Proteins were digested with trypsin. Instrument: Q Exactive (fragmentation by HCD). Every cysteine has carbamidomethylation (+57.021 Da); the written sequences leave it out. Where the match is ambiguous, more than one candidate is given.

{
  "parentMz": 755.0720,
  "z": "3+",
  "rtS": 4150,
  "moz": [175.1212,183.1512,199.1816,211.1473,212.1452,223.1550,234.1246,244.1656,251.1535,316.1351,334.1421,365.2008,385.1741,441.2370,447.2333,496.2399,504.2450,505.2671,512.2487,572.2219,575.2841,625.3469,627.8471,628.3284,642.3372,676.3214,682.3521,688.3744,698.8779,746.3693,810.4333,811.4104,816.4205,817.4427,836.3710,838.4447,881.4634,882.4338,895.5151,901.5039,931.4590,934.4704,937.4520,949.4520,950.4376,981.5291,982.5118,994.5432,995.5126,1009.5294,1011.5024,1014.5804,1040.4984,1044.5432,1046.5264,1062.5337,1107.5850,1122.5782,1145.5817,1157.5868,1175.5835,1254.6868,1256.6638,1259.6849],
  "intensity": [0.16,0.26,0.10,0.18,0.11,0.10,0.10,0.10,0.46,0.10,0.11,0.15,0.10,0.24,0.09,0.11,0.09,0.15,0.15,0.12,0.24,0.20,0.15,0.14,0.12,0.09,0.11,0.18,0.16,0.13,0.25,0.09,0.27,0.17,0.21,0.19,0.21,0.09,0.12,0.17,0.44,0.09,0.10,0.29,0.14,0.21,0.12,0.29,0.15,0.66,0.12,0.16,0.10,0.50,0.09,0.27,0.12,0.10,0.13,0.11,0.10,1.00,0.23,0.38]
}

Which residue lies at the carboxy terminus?
The residue is arginine (R).

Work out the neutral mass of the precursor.
2262.194 Da, found by subtracting 1.00728 from the m/z and multiplying the difference by 3.

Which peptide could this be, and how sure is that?
1) GRPSNIGQAQPIIDQLAEEAR - almost certain

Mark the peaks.
1254.69: y11 | 1009.53: b10 | 1044.54: y9 | 931.46: y8 | 816.42: y7 | 183.15: int(PI-CO) | 810.43: b8 | 441.24: b9++ | 575.28: y5 | 981.53: a10 | 881.46: b9 | 625.35: b6 | 211.15: int(PI) | 688.37: y6 | 175.12: y1 | 505.27: b10++ | 627.85: y11++ | 504.25: y4 | 811.41: y15-NH3++

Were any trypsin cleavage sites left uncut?
No.